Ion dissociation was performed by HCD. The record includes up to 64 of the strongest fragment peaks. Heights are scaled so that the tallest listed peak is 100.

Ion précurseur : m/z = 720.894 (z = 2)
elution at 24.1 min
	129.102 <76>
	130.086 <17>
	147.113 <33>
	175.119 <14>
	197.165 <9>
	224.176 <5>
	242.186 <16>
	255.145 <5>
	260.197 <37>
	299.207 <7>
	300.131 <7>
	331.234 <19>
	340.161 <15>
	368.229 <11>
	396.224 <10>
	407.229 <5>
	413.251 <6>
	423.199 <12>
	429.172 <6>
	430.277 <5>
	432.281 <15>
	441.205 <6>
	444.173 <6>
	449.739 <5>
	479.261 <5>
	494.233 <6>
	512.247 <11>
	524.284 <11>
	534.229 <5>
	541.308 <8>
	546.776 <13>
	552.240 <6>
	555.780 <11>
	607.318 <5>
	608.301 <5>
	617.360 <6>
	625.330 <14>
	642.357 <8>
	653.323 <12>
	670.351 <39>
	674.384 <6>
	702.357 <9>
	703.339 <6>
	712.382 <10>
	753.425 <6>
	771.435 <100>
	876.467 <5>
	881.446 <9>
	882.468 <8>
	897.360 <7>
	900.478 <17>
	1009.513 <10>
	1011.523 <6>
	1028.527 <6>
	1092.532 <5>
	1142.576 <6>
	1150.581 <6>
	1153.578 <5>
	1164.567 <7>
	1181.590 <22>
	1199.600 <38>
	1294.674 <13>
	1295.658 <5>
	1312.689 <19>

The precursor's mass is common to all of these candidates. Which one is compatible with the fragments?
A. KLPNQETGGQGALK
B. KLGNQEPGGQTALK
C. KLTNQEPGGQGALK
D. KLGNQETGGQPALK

KLGNQEPGGQTALK (B). Matching the b and y ions to the spectrum gives 9 for A, 22 for B, 9 for C and 17 for D.

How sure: confident
Assignments: y1-H2O at 129.102, y1-NH3 at 130.086, y1 at 147.113, b2-H2O at 224.176, b2 at 242.186, y2 at 260.197, b3 at 299.207, int GNQ at 300.131, y3 at 331.234, int PGGQ at 340.161, b4-NH3 at 396.224, b4 at 413.251, int GNQE at 429.172, y4 at 432.281, int PGGQTA at 512.247, b5-NH3 at 524.284, b5 at 541.308, b11-H2O 2+ at 546.776, b11 2+ at 555.780, y6 at 617.360, a6 at 642.357, b6-NH3 at 653.323, b6 at 670.351, y7 at 674.384, prec-NH3 2+ at 712.382, y8-H2O at 753.425, y8 at 771.435, b9 at 881.446, y9-H2O at 882.468, y9 at 900.478, b10 at 1009.513, y10 at 1028.527, b11-H2O at 1092.532, y11 at 1142.576, b12-NH3 at 1164.567, b12 at 1181.590, y12 at 1199.600, b13 at 1294.674, y13-NH3 at 1295.658, y13 at 1312.689